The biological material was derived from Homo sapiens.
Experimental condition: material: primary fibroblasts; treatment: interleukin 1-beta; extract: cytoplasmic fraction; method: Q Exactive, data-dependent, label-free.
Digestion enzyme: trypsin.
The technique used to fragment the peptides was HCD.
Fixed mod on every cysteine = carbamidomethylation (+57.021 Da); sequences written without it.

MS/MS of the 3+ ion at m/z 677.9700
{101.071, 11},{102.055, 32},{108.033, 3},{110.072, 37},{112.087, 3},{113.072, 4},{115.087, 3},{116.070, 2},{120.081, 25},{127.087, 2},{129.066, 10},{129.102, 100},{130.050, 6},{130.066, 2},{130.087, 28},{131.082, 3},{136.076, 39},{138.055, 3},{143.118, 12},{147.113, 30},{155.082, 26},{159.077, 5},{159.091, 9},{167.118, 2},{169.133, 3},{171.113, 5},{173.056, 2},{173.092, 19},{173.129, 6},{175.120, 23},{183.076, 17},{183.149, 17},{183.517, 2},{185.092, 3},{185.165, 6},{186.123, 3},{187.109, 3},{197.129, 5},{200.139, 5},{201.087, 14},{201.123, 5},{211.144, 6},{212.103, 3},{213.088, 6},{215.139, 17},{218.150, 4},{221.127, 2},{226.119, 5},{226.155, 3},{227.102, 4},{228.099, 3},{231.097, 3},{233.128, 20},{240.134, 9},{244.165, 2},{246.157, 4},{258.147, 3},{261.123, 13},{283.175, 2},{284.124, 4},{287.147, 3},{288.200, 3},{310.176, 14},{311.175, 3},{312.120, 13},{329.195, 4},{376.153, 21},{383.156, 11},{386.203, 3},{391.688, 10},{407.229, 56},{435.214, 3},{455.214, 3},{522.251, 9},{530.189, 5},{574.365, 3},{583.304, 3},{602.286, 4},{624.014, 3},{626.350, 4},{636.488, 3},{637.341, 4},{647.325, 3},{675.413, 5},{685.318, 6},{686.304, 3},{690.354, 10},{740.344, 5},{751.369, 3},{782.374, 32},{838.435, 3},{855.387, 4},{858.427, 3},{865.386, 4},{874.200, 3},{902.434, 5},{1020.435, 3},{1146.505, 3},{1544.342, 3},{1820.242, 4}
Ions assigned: y(1) (147.113), y(2) (310.176), y(3) (407.229), y(4) (522.251), y(5) (685.318), y(6) (782.374), y(6)++ (391.688), b(2) (201.087), y(1)-H2O (129.102), y(1)-NH3 (130.087), b(2)-H2O (183.076), b(3)-H2O (312.120), b(4)-H2O (383.156), b(5)-H2O (530.189), a(1) (102.055), a(2) (173.092), internal PYD (376.153), imm(Y) (136.076)
Leading candidate: EAEAM(ox)KATEDGTPYDPYK
Posterior probability: 0.90
PTMs: oxidation on M5; Calculated mass: 2030.8779 Da; Share of listed intensity explained: 49%; Source protein: Oxysterol-binding protein 1 (OSBP, P22059); Protein positions: 751-768; Precursor neutral mass: 2030.888 Da; Order not shown by the fragments: E1-A2, E3-T12